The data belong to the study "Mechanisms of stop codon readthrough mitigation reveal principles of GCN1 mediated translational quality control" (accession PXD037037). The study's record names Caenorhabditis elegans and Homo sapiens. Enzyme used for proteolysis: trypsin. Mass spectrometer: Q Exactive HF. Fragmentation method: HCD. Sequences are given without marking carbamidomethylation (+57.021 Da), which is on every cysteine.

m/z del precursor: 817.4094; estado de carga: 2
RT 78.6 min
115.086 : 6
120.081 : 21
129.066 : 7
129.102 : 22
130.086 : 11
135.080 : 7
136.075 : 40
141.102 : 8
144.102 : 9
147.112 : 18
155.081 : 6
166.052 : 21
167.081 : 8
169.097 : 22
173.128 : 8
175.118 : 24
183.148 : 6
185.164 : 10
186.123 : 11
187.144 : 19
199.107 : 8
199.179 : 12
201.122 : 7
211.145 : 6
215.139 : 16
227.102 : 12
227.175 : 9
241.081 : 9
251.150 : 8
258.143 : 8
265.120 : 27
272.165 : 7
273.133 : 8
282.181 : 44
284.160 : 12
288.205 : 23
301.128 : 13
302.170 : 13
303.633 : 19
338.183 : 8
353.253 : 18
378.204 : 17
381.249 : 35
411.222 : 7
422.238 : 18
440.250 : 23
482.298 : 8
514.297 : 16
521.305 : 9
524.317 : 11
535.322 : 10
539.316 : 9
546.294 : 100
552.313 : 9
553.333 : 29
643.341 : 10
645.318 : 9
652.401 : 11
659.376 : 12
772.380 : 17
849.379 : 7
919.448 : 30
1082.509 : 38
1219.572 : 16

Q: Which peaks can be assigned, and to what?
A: 120.081 F immonium; 136.075 Y immonium; 175.118 y1; 187.144 a2; 215.139 b2; 284.160 b3-H2O; 288.205 y2; 302.170 b3; 338.183 int(SLH); 514.297 y4; 524.317 a5; 552.313 b5; 643.341 y5; 772.380 y6; 919.448 y7; 1082.509 y8; 1219.572 y9

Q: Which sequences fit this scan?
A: TLSLHYFEEPELR (99%)

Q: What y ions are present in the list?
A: y1, y2, y4, y5, y6, y7, y8 and y9.

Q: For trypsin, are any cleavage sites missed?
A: The peptide contains none.

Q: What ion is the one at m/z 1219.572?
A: The peak at m/z 1219.572 is the ion y9, which here means the last 9 residues (HYFEEPELR), charge 1+.